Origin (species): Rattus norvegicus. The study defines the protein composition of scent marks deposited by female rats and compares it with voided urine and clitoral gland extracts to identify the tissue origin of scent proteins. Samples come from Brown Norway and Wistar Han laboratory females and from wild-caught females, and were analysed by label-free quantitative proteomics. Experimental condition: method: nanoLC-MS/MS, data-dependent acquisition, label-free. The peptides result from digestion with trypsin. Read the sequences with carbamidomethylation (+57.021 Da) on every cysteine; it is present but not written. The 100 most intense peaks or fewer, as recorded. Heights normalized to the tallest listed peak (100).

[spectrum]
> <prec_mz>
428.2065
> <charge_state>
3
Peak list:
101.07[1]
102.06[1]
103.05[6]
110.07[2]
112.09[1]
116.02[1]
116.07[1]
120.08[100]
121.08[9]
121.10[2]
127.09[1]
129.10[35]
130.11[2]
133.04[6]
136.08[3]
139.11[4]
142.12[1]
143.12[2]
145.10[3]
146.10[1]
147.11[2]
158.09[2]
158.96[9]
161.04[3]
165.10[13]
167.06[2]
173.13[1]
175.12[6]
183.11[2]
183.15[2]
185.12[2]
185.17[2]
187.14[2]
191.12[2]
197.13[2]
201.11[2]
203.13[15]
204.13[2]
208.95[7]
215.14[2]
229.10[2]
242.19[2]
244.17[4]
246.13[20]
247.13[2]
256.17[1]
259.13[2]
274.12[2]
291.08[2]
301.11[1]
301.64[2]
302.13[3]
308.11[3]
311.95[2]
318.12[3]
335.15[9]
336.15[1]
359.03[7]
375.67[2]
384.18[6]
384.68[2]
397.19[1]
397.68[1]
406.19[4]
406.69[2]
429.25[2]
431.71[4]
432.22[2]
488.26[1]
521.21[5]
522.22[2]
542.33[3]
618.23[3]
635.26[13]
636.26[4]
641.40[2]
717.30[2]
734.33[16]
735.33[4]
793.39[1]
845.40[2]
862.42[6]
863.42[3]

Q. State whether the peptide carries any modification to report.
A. No modifications to list.

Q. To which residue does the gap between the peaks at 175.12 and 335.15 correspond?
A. A gap of 160.03 fits cysteine (C) with carbamidomethylation, residue mass 160.03.

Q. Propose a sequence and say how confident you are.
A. FCIKVNGECR
ID confidence: 99%

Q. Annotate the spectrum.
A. 102.06 E immonium; 112.09 R-NH3 immonium; 120.08 F immonium; 121.08 F immonium isotope; 133.04 C(cam) immonium; 158.09 y1-NH3; 175.12 y1; 242.19 internal IK; 246.13 internal CI-CO; 247.13 internal CI-CO isotope; 274.12 internal CI; 301.11 internal NGE; 308.11 b2; 318.12 y2-NH3; 335.15 y2; 336.15 y2 isotope; 431.71 y7 2+; 432.22 y7 2+ isotope; 488.26 y8 2+; 521.21 y4; 522.22 y4 isotope; 618.23 y5-NH3; 635.26 y5; 636.26 y5 isotope; 717.30 y6-NH3; 734.33 y6; 735.33 y6 isotope; 845.40 y7-NH3; 862.42 y7; 863.42 y7 isotope

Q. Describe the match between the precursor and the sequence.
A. The m/z calculates to 428.2059, so the error is +1.4 ppm.

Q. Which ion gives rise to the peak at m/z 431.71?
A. For m/z 431.71, the assignment is y7 2+: the last 7 residues (KVNGECR), charge 2+.